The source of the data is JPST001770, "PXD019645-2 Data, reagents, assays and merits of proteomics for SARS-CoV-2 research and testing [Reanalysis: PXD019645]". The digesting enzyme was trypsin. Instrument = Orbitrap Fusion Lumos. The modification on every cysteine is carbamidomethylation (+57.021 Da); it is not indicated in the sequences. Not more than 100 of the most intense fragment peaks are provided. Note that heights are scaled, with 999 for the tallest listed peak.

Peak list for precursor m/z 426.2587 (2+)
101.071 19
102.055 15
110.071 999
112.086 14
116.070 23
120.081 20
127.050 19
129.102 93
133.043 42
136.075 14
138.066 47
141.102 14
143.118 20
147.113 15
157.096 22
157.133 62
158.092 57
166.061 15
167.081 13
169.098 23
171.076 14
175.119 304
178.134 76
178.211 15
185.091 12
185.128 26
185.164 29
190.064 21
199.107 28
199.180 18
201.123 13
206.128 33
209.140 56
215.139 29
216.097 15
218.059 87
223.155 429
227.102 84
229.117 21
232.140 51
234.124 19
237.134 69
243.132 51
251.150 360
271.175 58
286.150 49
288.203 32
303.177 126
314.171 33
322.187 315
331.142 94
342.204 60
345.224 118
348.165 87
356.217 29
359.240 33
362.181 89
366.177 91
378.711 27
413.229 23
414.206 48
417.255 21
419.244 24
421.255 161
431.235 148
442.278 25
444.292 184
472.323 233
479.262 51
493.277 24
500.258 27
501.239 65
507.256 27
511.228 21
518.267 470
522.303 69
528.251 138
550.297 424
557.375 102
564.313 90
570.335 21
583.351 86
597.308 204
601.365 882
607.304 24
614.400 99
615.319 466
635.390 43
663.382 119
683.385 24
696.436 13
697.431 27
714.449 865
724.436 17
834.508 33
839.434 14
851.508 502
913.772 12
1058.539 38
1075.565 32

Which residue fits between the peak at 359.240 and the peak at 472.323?
The observed gap, 113.083, agrees with the residue mass of leucine or isoleucine (L/I), 113.084.

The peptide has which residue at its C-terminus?
R, that is, arginine.

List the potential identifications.
HLELAIR
Chance of being right: 99%
Runners-up: none close

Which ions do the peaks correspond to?
102.055 Imm-E, 110.071 Imm-H, 112.086 Imm-R-NH3, 157.133 internal-LA-CO, 158.092 y1-NH3+, 175.119 y1+, 185.128 internal-LA, 215.139 internal-LE-CO, 223.155 a2+, 243.132 internal-LE, 251.150 b2+, 271.175 y2-NH3+, 288.203 y2+, 314.171 internal-ELA, 356.217 internal-LEL, 359.240 y3+, 362.181 b3-H2O+, 417.255 parent-H2O++, 472.323 y4+, 493.277 b4+, 564.313 b5+, 583.351 y5-H2O+, 601.365 y5+, 696.436 y6-H2O+, 714.449 y6+, 851.508 parent+

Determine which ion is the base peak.
The peak at m/z 110.071 is assigned to Imm-H, which represents the immonium ion of histidine.

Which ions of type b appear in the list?
b2, b4 and b5.

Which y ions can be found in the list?
y1, y2, y3, y4, y5 and y6.